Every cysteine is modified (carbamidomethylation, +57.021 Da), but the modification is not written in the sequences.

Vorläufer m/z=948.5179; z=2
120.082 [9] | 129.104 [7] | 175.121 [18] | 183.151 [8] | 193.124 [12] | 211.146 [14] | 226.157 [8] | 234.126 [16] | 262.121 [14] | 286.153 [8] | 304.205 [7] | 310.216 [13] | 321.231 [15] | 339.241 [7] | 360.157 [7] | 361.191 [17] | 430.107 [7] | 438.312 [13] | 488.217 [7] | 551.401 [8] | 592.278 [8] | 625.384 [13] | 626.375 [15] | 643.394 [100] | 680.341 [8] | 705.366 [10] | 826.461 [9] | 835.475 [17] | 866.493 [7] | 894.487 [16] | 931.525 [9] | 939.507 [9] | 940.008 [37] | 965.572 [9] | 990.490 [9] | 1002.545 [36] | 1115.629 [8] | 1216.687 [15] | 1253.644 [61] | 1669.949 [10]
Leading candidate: NFVYRTLPFDQLVQR (prob. 0.99)
PTMs: none
Monoisotopic mass: 1895.0054 Da
Backbone bonds with an ion: 7 of 14
Neutral mass: 1895.021 Da
Order not fixed by the main ion series: N1-F2, Y4-R5, P8-D10, Q11-Q14
Fragment ions:
643.394,y5
1253.644,b10
940.008,prec-NH3²⁺
1002.545,y8
175.121,y1
361.191,b3
894.487,b7
234.126,a2
1216.687,y10
262.121,b2
211.146,internal LP
939.507,prec-H2O²⁺
120.082,immonium F
286.153,y2-NH3
1115.629,y9
183.151,internal LP-CO
360.157,internal PFD
866.493,a7
488.217,internal PFDQ

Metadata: Taxonomy: Homo sapiens. The digestion used trypsin. Fragmentation was done with HCD.